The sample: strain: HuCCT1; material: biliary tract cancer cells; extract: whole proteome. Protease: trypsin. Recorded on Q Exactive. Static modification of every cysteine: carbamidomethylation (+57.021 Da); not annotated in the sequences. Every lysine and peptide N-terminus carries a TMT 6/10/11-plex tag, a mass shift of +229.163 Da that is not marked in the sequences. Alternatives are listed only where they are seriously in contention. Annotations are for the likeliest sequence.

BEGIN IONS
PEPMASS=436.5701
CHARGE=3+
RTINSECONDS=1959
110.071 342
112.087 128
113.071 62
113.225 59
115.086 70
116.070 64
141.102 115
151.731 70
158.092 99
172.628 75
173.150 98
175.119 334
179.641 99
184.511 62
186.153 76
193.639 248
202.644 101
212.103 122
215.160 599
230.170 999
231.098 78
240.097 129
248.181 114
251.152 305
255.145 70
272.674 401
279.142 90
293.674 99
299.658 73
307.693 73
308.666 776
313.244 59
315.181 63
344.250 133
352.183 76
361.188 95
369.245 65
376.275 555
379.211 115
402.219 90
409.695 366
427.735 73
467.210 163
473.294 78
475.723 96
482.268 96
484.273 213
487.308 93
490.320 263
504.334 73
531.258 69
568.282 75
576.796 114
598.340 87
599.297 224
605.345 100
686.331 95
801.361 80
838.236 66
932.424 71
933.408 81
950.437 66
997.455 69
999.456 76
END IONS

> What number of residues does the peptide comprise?
Residues: 7.

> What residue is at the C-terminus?
The residue is lysine (K).

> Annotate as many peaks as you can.
y1 +K at 376.275, y2 +N at 490.320, y3 +N[Deamidated] at 605.345, b1^2 +R at 193.639, b2^2 +D at 251.152, b3^2 +D at 308.666, b4^2 +S at 352.183, b5^2 +N[Deamidated] at 409.695, b6 +N at 932.424, y2-NH3 at 473.294, b2-NH3 at 484.273, b3-NH3 at 599.297, b3-H2O^2 at 299.658, b4-NH3 at 686.331, b5-NH3 at 801.361, immonium R-NH3 at 112.087, whole tag at 230.170

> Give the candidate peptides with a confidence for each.
RDDSN[Deamidated]NK 99%

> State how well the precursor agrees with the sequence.
The m/z calculates to 436.5700, so the error is +0.1 ppm.